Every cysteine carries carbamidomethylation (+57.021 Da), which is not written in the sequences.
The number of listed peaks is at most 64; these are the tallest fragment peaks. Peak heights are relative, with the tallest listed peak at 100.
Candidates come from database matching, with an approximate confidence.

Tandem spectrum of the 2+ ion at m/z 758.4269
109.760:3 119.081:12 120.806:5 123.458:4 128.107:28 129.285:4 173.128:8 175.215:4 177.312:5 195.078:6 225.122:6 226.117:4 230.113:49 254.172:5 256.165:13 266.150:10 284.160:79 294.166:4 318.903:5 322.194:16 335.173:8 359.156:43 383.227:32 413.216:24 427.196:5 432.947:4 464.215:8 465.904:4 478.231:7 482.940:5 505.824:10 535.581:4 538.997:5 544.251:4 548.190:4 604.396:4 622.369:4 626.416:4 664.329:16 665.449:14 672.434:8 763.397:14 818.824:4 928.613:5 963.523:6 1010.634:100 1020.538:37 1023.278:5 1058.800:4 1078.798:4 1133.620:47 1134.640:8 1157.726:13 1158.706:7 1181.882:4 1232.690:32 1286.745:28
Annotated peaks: 335.173: y3; 464.215: y4; 664.329: y6; 763.397: y7; 963.523: y9; 1020.538: y10; 1133.620: y11; 1232.690: y12; 284.160: b2; 383.227: b3; 266.150: b2-H2O; 128.107: a1; 256.165: a2
Best hit: [+42.0106]-IQVLGSLVSLEMGK [secure]
Modified residues: acetylation on the N-terminus | Chemical formula: C67H118N16O21S | Theoretical neutral mass: 1514.8378 Da | Matched intensity: 41% | Protein: Alpha-aminoadipic semialdehyde dehydrogenase (ALDH7A1, P49419) | Order not fixed by the main ion series: I1-Q2, S6-L7, S9-L10, M12-K14

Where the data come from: Taxonomy: Homo sapiens. The protease used was trypsin. The fragmentation method was HCD.